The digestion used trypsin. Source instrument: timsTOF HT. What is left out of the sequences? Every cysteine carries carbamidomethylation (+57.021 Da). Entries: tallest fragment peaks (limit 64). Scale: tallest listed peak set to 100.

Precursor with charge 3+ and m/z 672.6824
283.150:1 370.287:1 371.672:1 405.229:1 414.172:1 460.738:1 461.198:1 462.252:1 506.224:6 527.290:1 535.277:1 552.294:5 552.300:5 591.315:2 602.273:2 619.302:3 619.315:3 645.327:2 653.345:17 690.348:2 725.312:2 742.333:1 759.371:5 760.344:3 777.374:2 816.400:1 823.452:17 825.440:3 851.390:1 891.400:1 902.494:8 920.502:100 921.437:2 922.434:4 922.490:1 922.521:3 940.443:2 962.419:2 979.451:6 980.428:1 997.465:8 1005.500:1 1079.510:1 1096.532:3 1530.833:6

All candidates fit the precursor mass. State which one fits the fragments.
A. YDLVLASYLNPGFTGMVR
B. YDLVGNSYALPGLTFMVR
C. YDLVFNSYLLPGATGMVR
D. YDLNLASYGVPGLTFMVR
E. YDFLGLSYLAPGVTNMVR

The answer is D.

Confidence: 99%
Labelled peaks: 405.229 is y3, 506.224 is b4, 535.277 is y4-17, 552.294 is y4, 591.315 is a5, 619.315 is b5, 653.345 is y5, 690.348 is b6, 759.371 is b7-18, 760.344 is b7-17, 777.374 is b7, 823.452 is y7, 902.494 is y8-18, 920.502 is y8, 922.434 is b8-18, 940.443 is b8, 979.451 is b9-18, 980.428 is b9-17, 997.465 is b9, 1079.510 is b10-17, 1096.532 is b10